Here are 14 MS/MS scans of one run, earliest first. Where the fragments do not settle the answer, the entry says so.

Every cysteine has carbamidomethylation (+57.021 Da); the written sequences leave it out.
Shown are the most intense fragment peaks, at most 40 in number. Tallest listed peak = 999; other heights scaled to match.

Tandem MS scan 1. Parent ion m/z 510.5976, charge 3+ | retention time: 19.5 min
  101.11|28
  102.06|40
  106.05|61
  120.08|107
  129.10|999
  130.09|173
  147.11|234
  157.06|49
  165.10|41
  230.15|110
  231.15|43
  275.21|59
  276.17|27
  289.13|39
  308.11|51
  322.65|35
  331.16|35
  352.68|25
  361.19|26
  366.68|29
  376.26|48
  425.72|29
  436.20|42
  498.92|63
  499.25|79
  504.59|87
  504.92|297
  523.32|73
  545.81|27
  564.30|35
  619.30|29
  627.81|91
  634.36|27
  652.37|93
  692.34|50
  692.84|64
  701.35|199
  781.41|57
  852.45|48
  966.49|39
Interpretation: KFCKNAEEFTKK (prob. 99%)
PTMs: only the fixed ones
Marked peaks: 147.11 = y1 | 275.21 = y2 | 376.26 = y3 | 523.32 = y4 | 652.37 = y5 | 781.41 = y6 | 852.45 = y7 | 966.49 = y8 | 627.81 = y10²⁺ | 701.35 = y11²⁺ | 276.17 = b2 | 436.20 = b3 | 564.30 = b4 | 692.34 = b11²⁺ | 129.10 = y1-H2O | 130.09 = y1-NH3 | 634.36 = y5-H2O | 619.30 = y10-NH3²⁺ | 692.84 = y11-NH3²⁺ | 331.16 = b5-NH3²⁺ | 366.68 = b6-NH3²⁺ | 101.11 = a1 | 504.59 = precursor-H2O³⁺ | 504.92 = precursor-NH3³⁺ | 230.15 = internal-TK | 289.13 = internal-CK | 308.11 = internal-FC | 102.06 = imm(E) | 120.08 = imm(F)

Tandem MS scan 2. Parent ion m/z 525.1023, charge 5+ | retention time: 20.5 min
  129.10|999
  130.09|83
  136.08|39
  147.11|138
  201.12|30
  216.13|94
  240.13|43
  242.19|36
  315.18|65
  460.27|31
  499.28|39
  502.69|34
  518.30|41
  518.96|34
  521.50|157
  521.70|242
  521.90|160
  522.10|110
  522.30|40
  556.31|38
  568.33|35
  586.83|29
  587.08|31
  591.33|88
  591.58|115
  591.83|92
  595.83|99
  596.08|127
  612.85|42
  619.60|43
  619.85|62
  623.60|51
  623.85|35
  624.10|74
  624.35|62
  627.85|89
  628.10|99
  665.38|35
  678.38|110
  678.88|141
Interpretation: LKEKYEKDIAAYRAKGKPDAAKK (prob. 60%)
Marked peaks: 147.11 = y1 | 315.18 = y6²⁺ | 568.33 = y16³⁺ | 242.19 = b2 | 460.27 = b7²⁺ | 129.10 = y1-H2O | 130.09 = y1-NH3 | 521.50 = precursor-H2O⁵⁺ | 521.70 = precursor-NH3⁵⁺ | 136.08 = imm(Y) | 521.90 = precursor-NH3⁵⁺ M+1 | 522.10 = precursor-NH3⁵⁺ M+2 | 522.30 = precursor-NH3⁵⁺ M+3

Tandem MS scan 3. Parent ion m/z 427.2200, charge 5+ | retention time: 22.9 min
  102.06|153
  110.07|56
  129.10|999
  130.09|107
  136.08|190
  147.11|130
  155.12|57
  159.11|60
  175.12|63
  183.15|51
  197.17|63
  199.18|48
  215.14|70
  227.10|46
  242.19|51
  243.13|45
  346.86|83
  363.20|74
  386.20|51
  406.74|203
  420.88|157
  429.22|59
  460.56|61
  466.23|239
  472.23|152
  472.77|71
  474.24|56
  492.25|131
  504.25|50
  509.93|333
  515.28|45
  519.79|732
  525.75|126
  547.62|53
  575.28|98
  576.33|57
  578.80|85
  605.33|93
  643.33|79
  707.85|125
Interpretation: KYAELLEEHRNSQKQMK (prob. 90%)
PTMs: none
Marked peaks: 147.11 = y1 | 578.80 = y9²⁺ | 386.20 = y9³⁺ | 643.33 = y10²⁺ | 429.22 = y10³⁺ | 707.85 = y11²⁺ | 472.23 = y11³⁺ | 509.93 = y12³⁺ | 547.62 = y13³⁺ | 363.20 = b3 | 492.25 = b4 | 605.33 = b5 | 129.10 = y1-H2O | 130.09 = y1-NH3 | 474.24 = b4-H2O | 102.06 = imm(E) | 110.07 = imm(H) | 136.08 = imm(Y)

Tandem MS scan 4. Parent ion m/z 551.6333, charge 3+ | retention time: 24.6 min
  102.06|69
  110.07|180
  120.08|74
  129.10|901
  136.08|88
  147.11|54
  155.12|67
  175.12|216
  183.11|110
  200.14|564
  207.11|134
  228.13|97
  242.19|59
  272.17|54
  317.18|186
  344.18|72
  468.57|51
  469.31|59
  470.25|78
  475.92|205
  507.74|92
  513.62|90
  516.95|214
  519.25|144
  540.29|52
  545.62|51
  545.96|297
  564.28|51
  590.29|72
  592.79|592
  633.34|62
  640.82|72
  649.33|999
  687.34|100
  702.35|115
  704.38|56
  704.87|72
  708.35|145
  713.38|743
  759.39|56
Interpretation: NLKLGIHEDSTNRR (prob. 90%)
PTMs: none
Marked peaks: 175.12 = y1 | 633.34 = y5 | 317.18 = y5²⁺ | 507.74 = y8²⁺ | 564.28 = y9²⁺ | 592.79 = y10²⁺ | 649.33 = y11²⁺ | 713.38 = y12²⁺ | 475.92 = y12³⁺ | 513.62 = y13³⁺ | 228.13 = b2 | 469.31 = b4 | 640.82 = y11-NH3²⁺ | 704.38 = y12-H2O²⁺ | 704.87 = y12-NH3²⁺ | 200.14 = a2 | 545.96 = precursor-NH3³⁺ | 242.19 = internal-LK | 102.06 = imm(E) | 110.07 = imm(H)

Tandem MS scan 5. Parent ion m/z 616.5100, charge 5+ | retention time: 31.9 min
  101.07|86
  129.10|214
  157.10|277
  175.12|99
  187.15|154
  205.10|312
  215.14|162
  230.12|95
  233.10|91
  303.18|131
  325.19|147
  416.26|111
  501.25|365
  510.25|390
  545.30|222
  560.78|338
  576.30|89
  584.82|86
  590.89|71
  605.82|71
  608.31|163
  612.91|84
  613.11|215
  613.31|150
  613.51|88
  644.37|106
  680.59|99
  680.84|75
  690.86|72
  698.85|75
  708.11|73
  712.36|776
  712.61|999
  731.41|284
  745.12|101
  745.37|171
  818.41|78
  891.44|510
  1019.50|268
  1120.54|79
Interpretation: TMSAKEKGKFEDMAKADKARYEREMK (prob. 60%)
Marked peaks: 605.82 = y9²⁺ | 698.85 = y11²⁺ | 576.30 = y14³⁺ | 233.10 = b2 | 501.25 = b5-H2O | 205.10 = a2 | 612.91 = precursor-H2O⁵⁺ | 613.11 = precursor-NH3⁵⁺ | 613.31 = precursor-NH3⁵⁺ M+1 | 613.51 = precursor-NH3⁵⁺ M+2

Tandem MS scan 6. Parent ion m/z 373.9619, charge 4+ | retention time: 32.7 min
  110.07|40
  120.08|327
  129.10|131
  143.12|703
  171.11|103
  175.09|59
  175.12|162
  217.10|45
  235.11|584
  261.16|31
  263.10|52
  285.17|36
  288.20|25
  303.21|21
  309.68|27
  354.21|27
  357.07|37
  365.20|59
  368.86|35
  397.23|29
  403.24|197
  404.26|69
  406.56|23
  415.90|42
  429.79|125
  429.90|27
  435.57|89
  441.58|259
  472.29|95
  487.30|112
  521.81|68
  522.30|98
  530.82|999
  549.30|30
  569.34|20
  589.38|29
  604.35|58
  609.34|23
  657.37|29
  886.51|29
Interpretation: GLDFSDRIGKTKR (prob. 99%)
PTMs: none
Marked peaks: 175.12 = y1 | 303.21 = y2 | 404.26 = y3 | 589.38 = y5 | 429.79 = y7²⁺ | 487.30 = y8²⁺ | 530.82 = y9²⁺ | 354.21 = y9³⁺ | 604.35 = y10²⁺ | 403.24 = y10³⁺ | 441.58 = y11³⁺ | 171.11 = b2 | 521.81 = y9-H2O²⁺ | 522.30 = y9-NH3²⁺ | 143.12 = a2 | 217.10 = internal-FS-H2O | 235.11 = internal-FS | 263.10 = internal-DF | 120.08 = imm(F)

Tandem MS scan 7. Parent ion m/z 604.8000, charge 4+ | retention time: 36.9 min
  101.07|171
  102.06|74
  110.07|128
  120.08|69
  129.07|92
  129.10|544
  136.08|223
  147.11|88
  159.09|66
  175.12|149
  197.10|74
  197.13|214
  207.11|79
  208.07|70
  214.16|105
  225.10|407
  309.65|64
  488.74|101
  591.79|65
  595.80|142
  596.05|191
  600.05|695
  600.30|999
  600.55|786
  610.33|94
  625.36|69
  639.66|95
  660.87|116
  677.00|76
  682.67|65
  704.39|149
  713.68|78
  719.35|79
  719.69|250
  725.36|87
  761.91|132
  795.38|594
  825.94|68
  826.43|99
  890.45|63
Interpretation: QIQ(+0.98)EHEQDSALREQLSGYKR (prob. 55%); alternatively Q(+0.98)IQEHEQDSALREQLSGYKR (prob. 25%); alternatively QIQEHEQDSALREQLSGYKR as its M+1 isotope (prob. 10%)
Marked peaks under the best match: 175.12 = y1 | 610.33 = y5 | 625.36 = y10²⁺ | 660.87 = y11²⁺ | 704.39 = y12²⁺ | 761.91 = y13²⁺ | 825.94 = y14²⁺ | 890.45 = y15²⁺ | 639.66 = y16³⁺ | 682.67 = y17³⁺ | 101.07 = a1 | 214.16 = a2 | 600.30 = precursor-H2O⁴⁺ | 102.06 = imm(E) | 110.07 = imm(H) | 136.08 = imm(Y) | 600.55 = precursor-H2O⁴⁺ M+1 | 826.43 = y14²⁺ M+1

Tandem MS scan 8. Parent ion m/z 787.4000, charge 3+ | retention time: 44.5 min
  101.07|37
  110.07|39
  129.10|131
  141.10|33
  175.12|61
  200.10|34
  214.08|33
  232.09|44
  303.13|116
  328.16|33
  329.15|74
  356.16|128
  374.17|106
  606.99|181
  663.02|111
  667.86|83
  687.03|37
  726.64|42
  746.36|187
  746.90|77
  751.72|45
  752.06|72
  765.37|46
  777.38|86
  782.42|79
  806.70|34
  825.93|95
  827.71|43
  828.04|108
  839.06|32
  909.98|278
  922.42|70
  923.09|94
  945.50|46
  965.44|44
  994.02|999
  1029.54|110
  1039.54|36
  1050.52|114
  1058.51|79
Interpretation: SSGAAPAPASASAPAPVPGGEAERVR (prob. 90%)
PTMs: none
Marked peaks: 175.12 = y1 | 667.86 = y13²⁺ | 746.90 = y15²⁺ | 782.42 = y16²⁺ | 825.93 = y17²⁺ | 909.98 = y19²⁺ | 945.50 = y20²⁺ | 994.02 = y21²⁺ | 1029.54 = y22²⁺ | 232.09 = b3 | 303.13 = b4 | 374.17 = b5 | 214.08 = b3-H2O | 356.16 = b5-H2O | 200.10 = internal-GAA

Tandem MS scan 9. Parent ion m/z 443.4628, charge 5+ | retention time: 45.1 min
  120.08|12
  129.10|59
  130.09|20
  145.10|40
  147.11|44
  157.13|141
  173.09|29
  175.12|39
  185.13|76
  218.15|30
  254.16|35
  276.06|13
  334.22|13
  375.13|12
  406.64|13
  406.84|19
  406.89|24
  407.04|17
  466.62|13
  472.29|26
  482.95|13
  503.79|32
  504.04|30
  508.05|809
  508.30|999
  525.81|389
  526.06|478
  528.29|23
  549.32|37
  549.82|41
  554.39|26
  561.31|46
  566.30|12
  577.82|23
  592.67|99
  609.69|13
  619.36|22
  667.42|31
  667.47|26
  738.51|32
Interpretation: IAPRPASGPIRPIVRCPTVR (prob. 90%)
PTMs: only the fixed ones
Marked peaks: 175.12 = y1 | 472.29 = y4 | 549.32 = y9²⁺ | 592.67 = y16³⁺ | 406.64 = y18⁵⁺ | 185.13 = b2 | 157.13 = a2 | 406.84 = y18⁵⁺ M+1 | 407.04 = y18⁵⁺ M+2 | 549.82 = y9²⁺ M+1

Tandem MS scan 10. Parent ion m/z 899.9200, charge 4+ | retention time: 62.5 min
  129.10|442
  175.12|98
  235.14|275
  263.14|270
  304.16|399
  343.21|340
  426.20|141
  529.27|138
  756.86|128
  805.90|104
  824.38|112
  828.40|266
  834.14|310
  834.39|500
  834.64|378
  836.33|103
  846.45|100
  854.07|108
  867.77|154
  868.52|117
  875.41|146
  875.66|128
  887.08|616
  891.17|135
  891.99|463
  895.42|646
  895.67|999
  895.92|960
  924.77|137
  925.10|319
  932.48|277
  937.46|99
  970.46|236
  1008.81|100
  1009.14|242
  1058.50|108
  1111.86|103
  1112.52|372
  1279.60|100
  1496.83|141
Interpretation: VYYFNHITN(+0.98)ASQWERPSGNSSSGGKNGQGEPAR (prob. 30%); alternatively VYYFNHITNASQWERPSGN(+0.98)SSSGGKNGQGEPAR (prob. 25%); alternatively VYYFNHITNASQ(+0.98)WERPSGNSSSGGKNGQGEPAR (prob. 20%); alternatively VYYFNHITNASQWERPSGNSSSGGKNGQGEPAR as its M+1 isotope (prob. 5%)
Marked peaks under the best match: 175.12 = y1 | 343.21 = y3 | 529.27 = y5 | 828.40 = y8 | 925.10 = y27³⁺ | 1008.81 = y29³⁺ | 834.39 = y31⁴⁺ | 263.14 = b2 | 426.20 = b3 | 824.38 = b6 | 937.46 = b7 | 235.14 = a2 | 895.42 = precursor-H2O⁴⁺ | 895.67 = precursor-NH3⁴⁺ | 834.64 = y31⁴⁺ M+1 | 895.92 = precursor-NH3⁴⁺ M+1 | 1009.14 = y29³⁺ M+1

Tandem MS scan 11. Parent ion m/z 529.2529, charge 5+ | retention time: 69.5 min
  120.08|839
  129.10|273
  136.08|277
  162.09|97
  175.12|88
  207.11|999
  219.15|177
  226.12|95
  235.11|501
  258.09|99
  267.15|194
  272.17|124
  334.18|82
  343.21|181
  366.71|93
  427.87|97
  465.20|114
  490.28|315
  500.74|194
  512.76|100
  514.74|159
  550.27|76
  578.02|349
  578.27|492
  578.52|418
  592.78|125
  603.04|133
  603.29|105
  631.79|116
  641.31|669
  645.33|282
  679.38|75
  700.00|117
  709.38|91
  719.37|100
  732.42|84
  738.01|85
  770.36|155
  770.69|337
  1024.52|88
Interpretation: SFVPDKGAHYCVPCYENKFAPR (prob. 99%)
PTMs: only the fixed ones
Marked peaks: 175.12 = y1 | 272.17 = y2 | 343.21 = y3 | 490.28 = y4 | 732.42 = y6 | 366.71 = y6²⁺ | 1024.52 = y8 | 512.76 = y8²⁺ | 592.78 = y9²⁺ | 641.31 = y10²⁺ | 427.87 = y10³⁺ | 738.01 = y18³⁺ | 770.36 = y19³⁺ | 235.11 = b2 | 334.18 = b3 | 631.79 = b11²⁺ | 207.11 = a2 | 258.09 = internal-PC | 120.08 = imm(F) | 136.08 = imm(Y) | 770.69 = y19³⁺ M+1

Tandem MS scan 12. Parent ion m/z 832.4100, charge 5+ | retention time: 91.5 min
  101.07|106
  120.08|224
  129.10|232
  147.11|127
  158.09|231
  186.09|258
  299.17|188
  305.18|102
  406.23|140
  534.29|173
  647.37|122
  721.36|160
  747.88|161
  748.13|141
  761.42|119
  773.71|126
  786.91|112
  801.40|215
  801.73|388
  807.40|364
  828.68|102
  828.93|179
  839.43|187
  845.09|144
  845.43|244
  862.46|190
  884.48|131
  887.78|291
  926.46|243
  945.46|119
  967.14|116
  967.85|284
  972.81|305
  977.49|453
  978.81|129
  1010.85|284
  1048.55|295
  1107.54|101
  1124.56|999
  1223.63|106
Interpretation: KGDKTN(+0.98)FPKKGDVVHCWYTGTLQDGTVFDTNIQTSAK (prob. 45%); alternatively KGDKTNFPKKGDVVHCWYTGTLQ(+0.98)DGTVFDTNIQTSAK (prob. 35%); alternatively KGDKTNFPKKGDVVHCWYTGTLQDGTVFDTNIQTSAK as its M+1 isotope (prob. 10%)
Marked peaks under the best match: 147.11 = y1 | 305.18 = y3 | 406.23 = y4 | 534.29 = y5 | 647.37 = y6 | 761.42 = y7 | 862.46 = y8 | 977.49 = y9 | 1124.56 = y10 | 1223.63 = y11 | 721.36 = b18³⁺ | 845.43 = b22³⁺ | 926.46 = b24³⁺ | 945.46 = b25³⁺ | 129.10 = y1-H2O | 1107.54 = y10-NH3 | 101.07 = imm(Q) | 120.08 = imm(F)

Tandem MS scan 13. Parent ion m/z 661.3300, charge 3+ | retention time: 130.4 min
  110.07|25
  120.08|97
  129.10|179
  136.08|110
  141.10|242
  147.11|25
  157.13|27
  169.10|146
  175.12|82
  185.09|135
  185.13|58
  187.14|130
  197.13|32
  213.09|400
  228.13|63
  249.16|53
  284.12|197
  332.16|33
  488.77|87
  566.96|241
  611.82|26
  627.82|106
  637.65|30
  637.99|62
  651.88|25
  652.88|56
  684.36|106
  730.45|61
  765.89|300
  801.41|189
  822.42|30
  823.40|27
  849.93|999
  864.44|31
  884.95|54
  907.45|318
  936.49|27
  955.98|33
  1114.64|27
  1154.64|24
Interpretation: APDPAYIYDEFLQQRR (prob. 99%)
PTMs: none
Marked peaks: 175.12 = y1 | 488.77 = y7²⁺ | 627.82 = y9²⁺ | 684.36 = y10²⁺ | 765.89 = y11²⁺ | 801.41 = y12²⁺ | 849.93 = y13²⁺ | 566.96 = y13³⁺ | 907.45 = y14²⁺ | 955.98 = y15²⁺ | 637.65 = y15³⁺ | 169.10 = b2 | 284.12 = b3 | 141.10 = a2 | 185.09 = internal-PD-CO | 213.09 = internal-PD | 332.16 = internal-PAY | 120.08 = imm(F) | 136.08 = imm(Y) | 637.99 = y15³⁺ M+1

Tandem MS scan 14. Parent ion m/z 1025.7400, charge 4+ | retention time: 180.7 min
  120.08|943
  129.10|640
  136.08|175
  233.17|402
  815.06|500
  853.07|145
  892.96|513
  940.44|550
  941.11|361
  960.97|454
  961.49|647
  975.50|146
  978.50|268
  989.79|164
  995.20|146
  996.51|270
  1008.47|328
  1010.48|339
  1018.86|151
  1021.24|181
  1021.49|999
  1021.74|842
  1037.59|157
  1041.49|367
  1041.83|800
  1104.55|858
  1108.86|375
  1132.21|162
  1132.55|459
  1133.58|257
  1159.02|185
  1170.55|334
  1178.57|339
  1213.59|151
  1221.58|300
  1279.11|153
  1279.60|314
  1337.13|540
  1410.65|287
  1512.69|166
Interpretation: FISDKDASIVGFFDDSFSEAHSEFLKAASN(+0.98)LRDNYR (prob. 55%); alternatively FISDKDASIVGFFDDSFSEAHSEFLKAASNLRDN(+0.98)YR (prob. 35%)
Marked peaks under the best match: 892.96 = y15²⁺ | 961.49 = y16²⁺ | 1178.57 = y20²⁺ | 815.06 = y21³⁺ | 1279.60 = y22²⁺ | 1337.13 = y23²⁺ | 1410.65 = y24²⁺ | 989.79 = y25³⁺ | 1512.69 = y26²⁺ | 1041.83 = y27³⁺ | 1132.21 = y30³⁺ | 1170.55 = y31³⁺ | 1133.58 = b11 | 1021.49 = b28³⁺ | 1213.59 = y21-NH3²⁺ | 233.17 = a2 | 1021.24 = precursor-H2O⁴⁺ | 120.08 = imm(F) | 136.08 = imm(Y) | 1132.55 = y30³⁺ M+1

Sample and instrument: The biological source of the sample is Homo sapiens. The study develops serial RNA interactome capture (serIC), repeated oligo-dT purification of UV-crosslinked poly(A) RNA-protein complexes, and applies it to nuclei of proliferating K562 cells to define the nuclear RNA-binding proteome. UV-crosslinked samples are compared with non-crosslinked controls across several replicate experiments. Whole proteomes of nuclear and cytoplasmic fractions are also measured for protein abundance. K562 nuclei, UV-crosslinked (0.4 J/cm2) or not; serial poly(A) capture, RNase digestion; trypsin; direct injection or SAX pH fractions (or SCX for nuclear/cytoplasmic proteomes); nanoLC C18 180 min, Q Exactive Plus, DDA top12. The sample: strain: K562; material: cytoplasmic fraction; extract: total protein; method: nanoLC-MS/MS Q Exactive Plus, data-dependent; fraction: unfractionated. The protein sample was treated with trypsin for digestion. Fragmentation mode: HCD.